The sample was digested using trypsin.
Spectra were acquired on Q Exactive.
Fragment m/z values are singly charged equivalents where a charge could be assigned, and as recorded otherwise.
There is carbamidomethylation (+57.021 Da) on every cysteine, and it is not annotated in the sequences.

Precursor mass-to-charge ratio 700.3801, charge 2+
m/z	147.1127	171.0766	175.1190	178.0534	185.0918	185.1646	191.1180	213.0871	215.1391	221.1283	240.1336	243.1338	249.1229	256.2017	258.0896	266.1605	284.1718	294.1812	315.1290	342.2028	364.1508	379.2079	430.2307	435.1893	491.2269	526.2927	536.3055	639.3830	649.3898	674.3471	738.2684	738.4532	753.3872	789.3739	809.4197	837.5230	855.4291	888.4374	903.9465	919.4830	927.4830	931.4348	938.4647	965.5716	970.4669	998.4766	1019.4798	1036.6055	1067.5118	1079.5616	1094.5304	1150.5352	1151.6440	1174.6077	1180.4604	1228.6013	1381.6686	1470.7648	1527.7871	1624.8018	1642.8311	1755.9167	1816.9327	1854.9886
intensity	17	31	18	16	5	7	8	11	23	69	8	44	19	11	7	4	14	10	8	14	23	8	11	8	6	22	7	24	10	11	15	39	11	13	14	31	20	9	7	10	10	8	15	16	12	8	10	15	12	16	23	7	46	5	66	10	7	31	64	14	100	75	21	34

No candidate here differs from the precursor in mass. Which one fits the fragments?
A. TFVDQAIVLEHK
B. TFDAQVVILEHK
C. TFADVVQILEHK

The answer is B. Tally of matched b and y ions: 6 for A, 12 for B and 8 for C.

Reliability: almost certain, 99%
Peak annotations:
y1 147.1127
y2 284.1718
y4 526.2927
y5 639.3830
y6 738.4532
y7 837.5230
y8 965.5716
y9 1036.6055
y10 1151.6440
b2 249.1229
b3 364.1508
b4 435.1893
y2-18 266.1605
a2 221.1283
int DAQ 315.1290